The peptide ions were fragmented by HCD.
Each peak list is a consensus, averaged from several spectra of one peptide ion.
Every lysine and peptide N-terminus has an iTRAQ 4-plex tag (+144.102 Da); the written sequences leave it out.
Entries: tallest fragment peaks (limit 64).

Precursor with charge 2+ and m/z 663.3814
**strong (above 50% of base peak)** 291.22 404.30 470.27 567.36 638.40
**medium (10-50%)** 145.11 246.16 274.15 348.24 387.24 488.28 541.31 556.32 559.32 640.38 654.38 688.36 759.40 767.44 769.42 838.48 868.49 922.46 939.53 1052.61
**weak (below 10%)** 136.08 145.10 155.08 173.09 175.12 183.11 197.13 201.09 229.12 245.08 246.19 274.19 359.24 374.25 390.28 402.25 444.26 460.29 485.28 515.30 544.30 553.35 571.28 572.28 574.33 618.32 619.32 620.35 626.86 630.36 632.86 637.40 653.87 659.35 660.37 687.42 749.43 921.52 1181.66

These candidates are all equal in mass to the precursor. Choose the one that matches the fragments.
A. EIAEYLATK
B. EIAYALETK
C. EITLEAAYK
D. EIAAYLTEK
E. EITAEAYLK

E, namely EITAEAYLK.

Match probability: 99%
Ions assigned:
136.08 immonium Y
145.10 internal TA-CO
145.11 whole tag
155.08 internal TA-H2O
173.09 internal TA
201.09 internal AE
246.16 a1+
274.15 b1+
274.19 y1-NH3+
291.22 y1+
359.24 a2+
387.24 b2+
404.30 y2+
460.29 a3+
488.28 b3+
541.31 b4-H2O+
559.32 b4+
567.36 y3+
638.40 y4+
654.38 p-H2O++
660.37 a5+
688.36 b5+
749.43 y5-H2O+
759.40 b6+
767.44 y5+
838.48 y6+
921.52 y7-H2O+
922.46 b7+
939.53 y7+
1052.61 y8+